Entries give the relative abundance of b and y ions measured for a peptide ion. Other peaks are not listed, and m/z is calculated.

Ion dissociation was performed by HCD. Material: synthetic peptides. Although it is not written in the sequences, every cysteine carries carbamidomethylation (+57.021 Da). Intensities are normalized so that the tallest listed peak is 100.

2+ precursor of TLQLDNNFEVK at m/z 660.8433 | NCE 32
```
147.113:37 [y1],
215.139:73 [b2],
246.181:42 [y2],
343.198:40 [b3],
375.224:19 [y3],
433.206:3 [y7^2],
456.282:4 [b4],
522.292:27 [y4],
553.777:3 [y9^2],
571.309:1 [b5],
636.335:19 [y5],
750.378:42 [y6],
865.405:91 [y7],
978.489:100 [y8],
1106.548:49 [y9],
1219.632:2 [y10]
```

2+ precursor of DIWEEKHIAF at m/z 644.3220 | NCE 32
```
166.086:95 [y1],
229.118:72 [b2],
237.123:90 [y2],
350.207:5 [y3],
415.198:36 [b3],
469.722:79 [b7^2],
487.266:74 [y4],
526.264:33 [b8^2],
530.267:100 [y8^2],
544.240:23 [b4],
561.783:23 [b9^2],
586.809:10 [y9^2],
615.361:41 [y5],
673.283:18 [b5],
744.404:62 [y6],
801.378:5 [b6],
873.446:92 [y7],
938.437:36 [b7],
1051.521:26 [b8],
1059.526:92 [y8],
1122.558:5 [b9]
```

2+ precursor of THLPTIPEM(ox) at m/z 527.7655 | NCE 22
```
166.053:14 [y1],
239.114:2 [b2],
295.096:3 [y2],
352.198:11 [b3],
392.149:100 [y3],
505.233:2 [y4],
550.298:4 [b5],
663.382:56 [b6],
703.333:2 [y6],
760.435:1 [b7],
889.478:9 [b8]
```

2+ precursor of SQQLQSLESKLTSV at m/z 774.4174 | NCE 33
```
118.086:5 [y1],
205.118:33 [y2],
216.098:100 [b2],
306.166:9 [y3],
344.156:90 [b3],
457.241:32 [b4],
547.345:19 [y5],
585.299:11 [b5],
634.377:31 [y6],
672.331:3 [b6],
763.420:15 [y7],
785.415:5 [b7],
876.504:9 [y8],
914.458:6 [b8],
963.536:26 [y9],
1091.594:15 [y10],
1204.678:14 [y11],
1242.669:11 [b11],
1332.737:7 [y12]
```

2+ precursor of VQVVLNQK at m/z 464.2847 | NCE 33
```
147.113:25 [y1],
228.134:100 [b2],
275.171:20 [y2],
301.187:3 [y5^2],
327.203:22 [b3],
389.214:49 [y3],
426.271:7 [b4],
502.298:55 [y4],
601.367:47 [y5],
700.435:75 [y6],
828.494:7 [y7]
```

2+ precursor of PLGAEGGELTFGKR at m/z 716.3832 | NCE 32
```
175.119:18 [y1],
211.144:32 [b2],
268.166:35 [b3],
303.214:2 [y2],
339.203:19 [b4],
360.235:7 [y3],
468.245:12 [b5],
482.764:4 [y9^2],
507.304:10 [y4],
525.267:2 [b6],
547.285:8 [y10^2],
582.804:3 [y11^2],
608.352:15 [y5],
611.315:24 [y12^2],
667.857:19 [y13^2],
711.331:3 [b8],
721.436:18 [y6],
824.415:2 [b9],
850.478:7 [y7],
907.500:18 [y8],
964.521:68 [y9],
1093.564:44 [y10],
1164.601:16 [y11],
1221.622:100 [y12],
1334.706:18 [y13]
```

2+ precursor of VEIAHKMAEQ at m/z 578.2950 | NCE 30
```
147.076:100 [y1],
229.118:84 [b2],
276.119:5 [y2],
342.202:20 [b3],
347.156:4 [y3],
372.179:16 [y6^2],
407.697:13 [y7^2],
413.239:6 [b4],
464.239:44 [y8^2],
478.197:3 [y4],
505.260:12 [b9^2],
528.761:24 [y9^2],
550.298:12 [b5],
606.292:18 [y5],
678.393:5 [b6],
743.350:31 [y6],
809.434:9 [b7],
814.388:50 [y7],
880.471:14 [b8],
927.472:30 [y8],
1009.514:28 [b9],
1056.514:5 [y9]
```

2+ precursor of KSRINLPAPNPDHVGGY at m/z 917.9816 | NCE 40
```
182.081:22 [y1],
216.134:6 [b2],
239.103:9 [y2],
296.124:10 [y3],
372.235:32 [b3],
440.772:18 [b8^2],
485.319:10 [b4],
489.298:8 [b9^2],
532.251:40 [y5],
546.320:15 [b10^2],
594.846:12 [b11^2],
599.362:33 [b5],
652.359:15 [b12^2],
712.446:41 [b6],
720.889:19 [b13^2],
744.331:21 [y7],
809.499:9 [b7],
880.536:100 [b8],
1091.632:89 [b10],
1303.712:86 [b12]
```

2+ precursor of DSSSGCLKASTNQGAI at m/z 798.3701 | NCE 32
```
132.102:100 [y1],
203.066:61 [b2],
203.139:51 [y2],
260.160:18 [y3],
290.098:14 [b3],
377.130:11 [b4],
388.219:61 [y4],
418.184:15 [b8^2],
434.152:14 [b5],
502.262:18 [y5],
594.182:30 [b6],
668.794:33 [b13^2],
697.304:62 [b14^2],
707.266:51 [b7],
761.379:37 [y8],
835.361:25 [b8],
889.474:99 [y9],
906.399:62 [b9],
993.431:27 [b10],
1002.558:37 [y10],
1094.478:16 [b11],
1208.521:29 [b12],
1219.610:37 [y12],
1306.642:23 [y13],
1336.580:13 [b13]
```